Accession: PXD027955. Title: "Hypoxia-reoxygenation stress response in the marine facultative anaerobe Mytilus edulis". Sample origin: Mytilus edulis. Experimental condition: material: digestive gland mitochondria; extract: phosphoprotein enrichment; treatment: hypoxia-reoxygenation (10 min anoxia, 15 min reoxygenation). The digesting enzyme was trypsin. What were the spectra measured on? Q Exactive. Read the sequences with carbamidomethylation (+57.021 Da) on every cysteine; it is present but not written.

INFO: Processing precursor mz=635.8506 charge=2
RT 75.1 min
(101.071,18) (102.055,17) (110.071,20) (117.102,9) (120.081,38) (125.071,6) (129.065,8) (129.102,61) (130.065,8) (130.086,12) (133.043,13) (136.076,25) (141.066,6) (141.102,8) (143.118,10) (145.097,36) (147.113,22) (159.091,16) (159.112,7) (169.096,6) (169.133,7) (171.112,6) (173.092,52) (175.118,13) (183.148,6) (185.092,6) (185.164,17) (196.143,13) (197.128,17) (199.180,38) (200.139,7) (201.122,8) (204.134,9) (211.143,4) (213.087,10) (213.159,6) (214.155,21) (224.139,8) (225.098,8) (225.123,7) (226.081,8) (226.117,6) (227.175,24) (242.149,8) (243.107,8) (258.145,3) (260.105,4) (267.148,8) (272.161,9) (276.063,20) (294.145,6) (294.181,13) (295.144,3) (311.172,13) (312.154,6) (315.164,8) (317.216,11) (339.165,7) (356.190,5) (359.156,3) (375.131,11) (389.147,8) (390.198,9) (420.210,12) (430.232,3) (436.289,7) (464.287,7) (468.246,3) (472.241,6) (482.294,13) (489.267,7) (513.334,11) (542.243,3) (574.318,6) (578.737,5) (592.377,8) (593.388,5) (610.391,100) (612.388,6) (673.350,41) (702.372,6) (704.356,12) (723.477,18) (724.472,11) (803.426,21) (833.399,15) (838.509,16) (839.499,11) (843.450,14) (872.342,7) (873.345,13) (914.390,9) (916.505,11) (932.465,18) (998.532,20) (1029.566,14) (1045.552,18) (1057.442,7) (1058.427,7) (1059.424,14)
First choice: QLSVGLPSVNEK (confidence 0.90)
Modified residues: none
Share of listed intensity explained: 21%
Bonds covered: 6 of 11
Measured neutral mass: 1269.687 Da
Residues the ladder does not order: Q1-L2, S3-V4, G5-L6, P7-S8, N10-E11
Assignments: 101.07: a1; 102.06: imm E; 129.10: y1-H2O; 130.09: y1-NH3; 147.11: y1; 214.16: a2; 224.14: b2-H2O; 225.12: b2-NH3; 242.15: b2; 258.15: y2-H2O; 311.17: b3-H2O; 312.15: b3-NH3; 390.20: y3; 468.25: b5-NH3; 472.24: y4-NH3; 489.27: y4; 673.35: y6; 843.45: y8
Further peaks fit a co-eluting peptide: TAVCDIPPVGLK/2 at m/z 635.35, with 173.09: b2; 272.16: b3; 317.22: y3; 610.39: y6; 723.48: y7; 998.53: y9